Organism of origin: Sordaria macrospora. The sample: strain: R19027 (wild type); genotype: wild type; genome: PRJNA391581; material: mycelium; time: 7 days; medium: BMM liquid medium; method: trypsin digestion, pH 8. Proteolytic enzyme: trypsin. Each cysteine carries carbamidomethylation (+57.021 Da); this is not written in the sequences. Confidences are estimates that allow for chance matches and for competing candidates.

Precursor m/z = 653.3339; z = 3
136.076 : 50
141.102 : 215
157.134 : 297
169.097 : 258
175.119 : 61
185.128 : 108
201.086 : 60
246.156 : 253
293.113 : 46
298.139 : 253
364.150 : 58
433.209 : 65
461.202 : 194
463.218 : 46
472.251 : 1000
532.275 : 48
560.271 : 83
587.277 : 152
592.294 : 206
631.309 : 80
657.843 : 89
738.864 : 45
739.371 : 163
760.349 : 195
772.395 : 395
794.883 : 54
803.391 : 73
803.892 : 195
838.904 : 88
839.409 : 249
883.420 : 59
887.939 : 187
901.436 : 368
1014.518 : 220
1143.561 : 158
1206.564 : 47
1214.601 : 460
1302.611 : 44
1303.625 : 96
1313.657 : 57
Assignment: ALPAEYVAEIEGKDPEAR (99%)
Modified residues: none
Formula: C86H136N22O30
Calculated mass: 1956.9793 Da
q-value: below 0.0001
Protein: Pre-mRNA-splicing factor CWC2 (SMACR_07556, A0A8S9A0T9)
Residues: 385-402
Organism: Sordaria macrospora
Precursor neutral mass: 1956.980 Da
Stretches of unproven order: A1-L2, G12-K13, P15-E16
Identified fragments:
mz,ion
136.076,immonium Y
141.102,int. PA-CO
157.134,a2+
169.097,int. PA
175.119,y1+
185.128,b2+
201.086,int. AE
246.156,y2+
293.113,int. EY
298.139,int. PAE
364.150,int. AEY
461.202,int. PAEY
463.218,int. AEYV
472.251,y4+
560.271,int. PAEYV
587.277,y5+
631.309,int. PAEYVA
738.864,y13++
772.395,y7+
794.883,y14-NH3++
803.391,y14++
838.904,y15++
883.420,y8-H2O+
901.436,y8+
1014.518,y9+
1143.561,y10+
1214.601,y11+
1313.657,y12+